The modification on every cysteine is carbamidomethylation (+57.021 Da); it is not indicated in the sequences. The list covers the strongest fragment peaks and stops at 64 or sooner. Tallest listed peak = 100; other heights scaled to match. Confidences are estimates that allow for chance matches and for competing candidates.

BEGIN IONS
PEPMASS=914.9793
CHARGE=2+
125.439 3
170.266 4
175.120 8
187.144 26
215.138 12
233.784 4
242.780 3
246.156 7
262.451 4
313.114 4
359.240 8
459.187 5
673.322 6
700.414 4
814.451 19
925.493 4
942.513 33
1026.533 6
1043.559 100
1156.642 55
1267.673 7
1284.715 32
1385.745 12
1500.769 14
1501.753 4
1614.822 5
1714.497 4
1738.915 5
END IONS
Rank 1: TLNDTQITQNNNILAR
How sure: high, 99%
Theoretical neutral mass: 1827.9439 Da
Explained intensity: 90%
Backbone bonds with an ion: 12 of 15
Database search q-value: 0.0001
Labelled peaks: y_1 at 175.12; y_2 at 246.16; y_3 at 359.24; y_6 at 700.41; y_7 at 814.45; y_8 at 942.51; y_9 at 1043.56; y_10 at 1156.64; y_11 at 1284.72; y_12 at 1385.75; y_13 at 1500.77; y_14 at 1614.82; b_2 at 215.14; b_6 at 673.32; y_8-NH3 at 925.49; y_9-NH3 at 1026.53; y_11-NH3 at 1267.67; a_2 at 187.14

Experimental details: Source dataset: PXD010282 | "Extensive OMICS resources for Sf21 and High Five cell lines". The study covers Spodoptera frugiperda and Trichoplusia ni. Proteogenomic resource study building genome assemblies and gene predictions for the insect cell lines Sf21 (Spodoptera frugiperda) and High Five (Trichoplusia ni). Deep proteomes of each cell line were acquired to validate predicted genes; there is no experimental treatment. Sample conditions: strain: High Five; material: cells; extract: tryptic peptides, high pH reversed-phase prefractionated; method: MaxQuant Andromeda peak list, HCD FTMS. Protease used: trypsin. These are deconvoluted peaks, so an ion of higher charge, the precursor included, can appear at its 1+ m/z.